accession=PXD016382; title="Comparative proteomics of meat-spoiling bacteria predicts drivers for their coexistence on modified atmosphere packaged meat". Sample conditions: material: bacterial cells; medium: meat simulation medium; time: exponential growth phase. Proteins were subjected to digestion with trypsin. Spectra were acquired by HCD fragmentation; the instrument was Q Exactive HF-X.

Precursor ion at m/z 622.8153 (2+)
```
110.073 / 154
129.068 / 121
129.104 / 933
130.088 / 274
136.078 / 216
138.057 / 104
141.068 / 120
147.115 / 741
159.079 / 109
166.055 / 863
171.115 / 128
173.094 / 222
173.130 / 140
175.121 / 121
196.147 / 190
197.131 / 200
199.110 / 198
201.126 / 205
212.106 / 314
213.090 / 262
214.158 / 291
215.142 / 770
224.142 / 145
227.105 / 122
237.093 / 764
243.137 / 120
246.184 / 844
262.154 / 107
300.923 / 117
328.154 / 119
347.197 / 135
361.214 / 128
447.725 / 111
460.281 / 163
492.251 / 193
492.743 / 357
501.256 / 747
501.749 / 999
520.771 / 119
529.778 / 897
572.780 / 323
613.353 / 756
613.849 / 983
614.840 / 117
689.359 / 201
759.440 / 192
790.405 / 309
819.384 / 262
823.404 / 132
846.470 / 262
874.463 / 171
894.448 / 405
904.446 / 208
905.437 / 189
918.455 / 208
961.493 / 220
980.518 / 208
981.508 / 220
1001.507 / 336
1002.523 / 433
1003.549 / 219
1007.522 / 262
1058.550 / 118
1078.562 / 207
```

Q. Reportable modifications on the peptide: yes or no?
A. None to report.

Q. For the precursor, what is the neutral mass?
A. Result 1243.616 Da; calc: (m/z − 1.00728) × 2.

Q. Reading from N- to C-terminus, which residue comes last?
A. K, that is, lysine.

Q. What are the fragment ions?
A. y(1) +K = 147.115; y(3) +AE = 347.197; y(4) +I = 460.281; y(7) +GEI = 759.440; y(8) +S = 846.470; y(9) +D = 961.493; y(10) +P = 1058.550; y(10)^2 = 529.778; y(1)-H2O = 129.104; y(1)-NH3 = 130.088; y(10)-H2O^2 = 520.771; a(2) = 159.079

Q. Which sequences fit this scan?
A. ADPDSGEIIAEK (prob. 0.99)

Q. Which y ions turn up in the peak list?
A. y1, y3, y4, y7, y8, y9 and y10.